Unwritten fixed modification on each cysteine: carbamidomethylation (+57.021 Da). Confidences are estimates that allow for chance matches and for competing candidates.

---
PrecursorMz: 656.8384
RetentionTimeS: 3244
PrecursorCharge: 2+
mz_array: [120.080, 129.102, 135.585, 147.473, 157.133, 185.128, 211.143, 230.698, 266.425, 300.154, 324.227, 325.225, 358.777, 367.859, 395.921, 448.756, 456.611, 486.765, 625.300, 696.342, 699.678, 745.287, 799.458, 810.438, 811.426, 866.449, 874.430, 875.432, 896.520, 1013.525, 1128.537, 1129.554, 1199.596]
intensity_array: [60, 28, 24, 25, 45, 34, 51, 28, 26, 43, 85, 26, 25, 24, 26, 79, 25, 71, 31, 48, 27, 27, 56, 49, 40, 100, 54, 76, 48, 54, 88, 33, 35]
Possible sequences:
  IADFGLATWYR - 99%
Modified residues: none | Formula: C63H89N15O16 | Error: +0.8 ppm | Explained intensity: 36% | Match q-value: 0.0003 | Organism: Caenorhabditis elegans | Precursor neutral mass: 1311.662 Da
Annotated peaks:
m/z 120.080: Imm-F
m/z 157.133: a_2
m/z 185.128: b_2
m/z 300.154: b_3
m/z 625.300: y_4
m/z 696.342: y_5
m/z 866.449: y_7
m/z 1013.525: y_8
m/z 1128.537: y_9
m/z 1199.596: y_10

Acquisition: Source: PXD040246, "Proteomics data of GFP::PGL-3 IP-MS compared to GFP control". The sample derives from Caenorhabditis elegans. The protein sample was treated with trypsin for digestion. The instrument was Orbitrap Exploris 480, and the fragmentation method was HCD.